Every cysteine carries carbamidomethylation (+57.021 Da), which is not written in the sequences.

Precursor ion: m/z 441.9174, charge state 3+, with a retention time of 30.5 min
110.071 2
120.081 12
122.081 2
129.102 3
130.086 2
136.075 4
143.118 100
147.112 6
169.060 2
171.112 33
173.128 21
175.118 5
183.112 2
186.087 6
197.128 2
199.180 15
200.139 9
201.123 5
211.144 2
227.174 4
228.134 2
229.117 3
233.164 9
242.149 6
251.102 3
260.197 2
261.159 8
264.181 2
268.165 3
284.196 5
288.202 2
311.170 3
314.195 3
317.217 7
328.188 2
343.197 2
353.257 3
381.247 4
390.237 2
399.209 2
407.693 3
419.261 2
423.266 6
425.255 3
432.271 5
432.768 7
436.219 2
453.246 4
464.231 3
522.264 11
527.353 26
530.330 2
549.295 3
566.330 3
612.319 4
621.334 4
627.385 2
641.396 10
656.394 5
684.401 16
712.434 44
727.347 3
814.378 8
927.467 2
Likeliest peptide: LIGLLSDGGVHSR, 95%
Elemental formula: C57H98N18O18; Monoisotopic mass: 1322.7306 Da; Intensity explained: 11%; Bond coverage: 8 of 12; Specificity: one end was not made by the enzyme; Residues the ladder does not order: G8-V10, H11-S12
Peaks accounted for: 110.071 [H immonium], 175.118 [y1], 199.180 [a2], 227.174 [b2], 284.196 [b3], 399.209 [y3], 407.693 [y8(2+)], 464.231 [y9(2+)], 612.319 [y6], 727.347 [y7], 814.378 [y8], 927.467 [y9]

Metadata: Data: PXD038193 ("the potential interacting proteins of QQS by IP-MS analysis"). Origin (species): Arabidopsis thaliana. Digestion protease: trypsin. The measurements used LTQ as the mass spectrometer and HCD for fragmentation.